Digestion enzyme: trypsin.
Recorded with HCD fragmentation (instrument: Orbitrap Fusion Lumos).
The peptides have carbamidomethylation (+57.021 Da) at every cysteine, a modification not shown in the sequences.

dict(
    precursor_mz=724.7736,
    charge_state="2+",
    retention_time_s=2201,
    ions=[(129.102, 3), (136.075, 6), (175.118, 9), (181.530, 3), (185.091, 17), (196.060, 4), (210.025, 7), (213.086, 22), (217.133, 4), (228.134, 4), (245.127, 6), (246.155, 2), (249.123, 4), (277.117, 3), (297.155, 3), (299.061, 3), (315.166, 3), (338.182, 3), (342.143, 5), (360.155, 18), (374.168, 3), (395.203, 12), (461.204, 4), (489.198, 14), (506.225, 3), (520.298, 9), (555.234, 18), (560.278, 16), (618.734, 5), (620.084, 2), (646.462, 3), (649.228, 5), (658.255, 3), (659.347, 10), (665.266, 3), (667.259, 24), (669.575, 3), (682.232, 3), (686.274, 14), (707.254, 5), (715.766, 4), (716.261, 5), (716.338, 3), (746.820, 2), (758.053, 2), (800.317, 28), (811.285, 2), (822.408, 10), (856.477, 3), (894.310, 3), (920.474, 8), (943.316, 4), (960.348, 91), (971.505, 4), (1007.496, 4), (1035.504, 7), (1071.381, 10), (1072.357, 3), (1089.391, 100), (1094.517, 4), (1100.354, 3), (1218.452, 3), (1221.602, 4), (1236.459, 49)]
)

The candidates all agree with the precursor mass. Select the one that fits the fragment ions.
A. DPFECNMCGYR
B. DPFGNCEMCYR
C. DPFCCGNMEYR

DPFECNMCGYR, candidate A. In terms of matched b and y ions, the counts are 16 for A, 8 for B and 8 for C.

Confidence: 99%
Matched peaks: y8 at 1089.391; y7 at 960.348; y9 at 1236.459; y6 at 800.317; y10^2 at 667.259; b2 at 213.086; b3 at 360.155; y4 at 555.234; a2 at 185.091; b4 at 489.198; y5 at 686.274; y3 at 395.203; y8-H2O at 1071.381; y1 at 175.118; imm Y at 136.075; internal PF at 245.127; y9^2 at 618.734; b3-H2O at 342.143; prec-NH3^2 at 716.261; b5 at 649.228; internal FE-CO at 249.123; a4 at 461.204; y7-NH3 at 943.316; internal PF-CO at 217.133; prec-H2O^2 at 715.766; internal FE at 277.117; y10-H2O^2 at 658.255; b7 at 894.310; internal PFE at 374.168; y9-H2O at 1218.452; y8-NH3 at 1072.357; y2 at 338.182